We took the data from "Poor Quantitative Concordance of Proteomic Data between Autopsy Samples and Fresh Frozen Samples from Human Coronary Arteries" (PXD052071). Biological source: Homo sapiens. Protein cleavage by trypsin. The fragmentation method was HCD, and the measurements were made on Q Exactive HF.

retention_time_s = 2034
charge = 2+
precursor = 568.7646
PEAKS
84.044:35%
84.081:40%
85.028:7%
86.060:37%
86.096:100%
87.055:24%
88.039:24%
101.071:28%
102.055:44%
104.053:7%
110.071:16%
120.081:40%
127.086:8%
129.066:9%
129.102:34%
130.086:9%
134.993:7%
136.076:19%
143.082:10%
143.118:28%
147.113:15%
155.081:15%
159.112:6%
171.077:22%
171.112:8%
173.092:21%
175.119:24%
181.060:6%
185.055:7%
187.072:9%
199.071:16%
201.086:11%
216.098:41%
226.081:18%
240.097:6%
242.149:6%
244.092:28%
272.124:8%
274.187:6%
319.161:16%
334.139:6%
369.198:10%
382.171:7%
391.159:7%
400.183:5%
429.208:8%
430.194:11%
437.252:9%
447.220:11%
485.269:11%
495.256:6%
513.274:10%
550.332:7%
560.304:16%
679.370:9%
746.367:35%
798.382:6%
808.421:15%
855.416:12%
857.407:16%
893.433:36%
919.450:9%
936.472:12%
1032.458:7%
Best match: NEFGEIQGDK 99%
Modifications: none
Formula: C48H73N13O19
Monoisotopic mass: 1135.5146 Da
Bonds covered: 6 of 9
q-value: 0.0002
Source protein: Protein-glutamine gamma-glutamyltransferase 2 (TGM2, P21980)
Location: 318-327
Organism: Homo sapiens
Measured neutral mass: 1135.515 Da
Assignments:
| m/z | ion |
|---|---|
| 86.096 | immonium L/I |
| 102.055 | immonium E |
| 216.098 | a2+ |
| 120.081 | immonium F |
| 84.081 | immonium K-NH3 |
| 893.433 | y8+ |
| 84.044 | immonium E-H2O |
| 746.367 | y7+ |
| 129.102 | y1-H2O+ |
| 101.071 | immonium Q |
| 244.092 | b2+ |
| 88.039 | immonium D |
| 87.055 | a1+ |
| 226.081 | b2-H2O+ |
| 560.304 | y5+ |
| 319.161 | y3+ |
| 147.113 | y1+ |
| 430.194 | y4-NH3+ |
| 447.220 | y4+ |
| 130.086 | y1-NH3+ |
| 429.208 | y4-H2O+ |
| 391.159 | b3+ |
| 334.139 | int. EFG |